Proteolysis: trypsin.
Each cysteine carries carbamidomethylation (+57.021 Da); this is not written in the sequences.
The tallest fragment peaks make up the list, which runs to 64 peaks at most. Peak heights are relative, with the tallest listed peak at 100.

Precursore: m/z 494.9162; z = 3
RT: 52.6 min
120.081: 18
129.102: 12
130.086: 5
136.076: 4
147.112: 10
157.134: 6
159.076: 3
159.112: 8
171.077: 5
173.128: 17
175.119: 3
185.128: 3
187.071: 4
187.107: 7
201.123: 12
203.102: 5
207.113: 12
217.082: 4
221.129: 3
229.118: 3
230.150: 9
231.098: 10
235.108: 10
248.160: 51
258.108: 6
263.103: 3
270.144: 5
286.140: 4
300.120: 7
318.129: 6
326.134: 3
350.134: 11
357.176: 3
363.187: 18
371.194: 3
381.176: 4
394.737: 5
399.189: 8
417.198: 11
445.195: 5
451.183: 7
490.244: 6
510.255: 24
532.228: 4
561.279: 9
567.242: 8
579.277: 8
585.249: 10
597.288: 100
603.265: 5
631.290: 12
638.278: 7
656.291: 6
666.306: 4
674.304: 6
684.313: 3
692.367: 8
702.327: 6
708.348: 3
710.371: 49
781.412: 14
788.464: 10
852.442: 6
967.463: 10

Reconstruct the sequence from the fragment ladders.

Neutral precursor mass: 1481.727 Da, from m/z 494.9162 at charge 3+.

Reading the y ions from the C-terminus, with water plus a proton (19.018) as the start:
y1 147.112: +128.094 = K
y2 248.160: +101.048 = T
y3 363.187: +115.027 = D
y4 510.255: +147.068 = F
y5 597.288: +87.033 = S
y6 710.371: +113.083 = L/I
y7 781.412: +71.041 = A
y8 852.442: +71.030 = A
y9 967.463: +115.021 = D
Step from the last y ion to MH+: 515.27 = a gap of unknown composition

b series, read from the N-terminus, beginning at a proton (1.007):
b2 187.107: +186.100 = a gap that fits S + V (order open)
b4 417.198: +230.091 = a gap that fits E + T, or M + V (order open)
b6 631.290: +214.092 = a gap that fits D + V (order open)
b7 702.327: +71.037 = A

From b 417.198, y 967.463 and the neutral mass: 99.08 = V

Combined: [186.100 Da][230.091 Da]VDAALSFDTK. These steps give only the mass of each gap. L is written for L/I.

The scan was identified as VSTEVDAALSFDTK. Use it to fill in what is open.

Gap 186.100 -> VS (186.100)
Gap 230.091 -> TE (230.090)
Total: 1481.725 Da calculated, 1481.727 Da from the precursor.

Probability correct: 99%
Annotation: 120.081 -> F immonium, 129.102 -> y1-H2O, 130.086 -> y1-NH3, 147.112 -> y1, 157.134 -> internal-AL-CO, 159.076 -> internal-DA-CO, 159.112 -> a2, 173.128 -> internal-LS-CO, 185.128 -> internal-AL, 187.071 -> internal-DA, 187.107 -> b2, 201.123 -> internal-LS, 203.102 -> internal-TE-CO, 207.113 -> internal-SF-CO, 217.082 -> internal-DT, 229.118 -> internal-EV, 230.150 -> y2-H2O, 231.098 -> internal-TE, 235.108 -> internal-SF, 248.160 -> y2, 258.108 -> internal-DAA, 263.103 -> internal-FD, 270.144 -> b3-H2O, 286.140 -> internal-VDA, 300.120 -> internal-STE-H2O, 318.129 -> internal-STE, 350.134 -> internal-SFD, 357.176 -> internal-VDAA, 363.187 -> y3, 371.194 -> internal-DAAL, 399.189 -> b4-H2O, 417.198 -> b4, 445.195 -> internal-TEVD, 451.183 -> internal-SFDT, 510.255 -> y4, 579.277 -> y5-H2O, 597.288 -> y5, 631.290 -> b6, 684.313 -> b7-H2O, 692.367 -> y6-H2O, 702.327 -> b7, 710.371 -> y6, 781.412 -> y7, 852.442 -> y8, 967.463 -> y9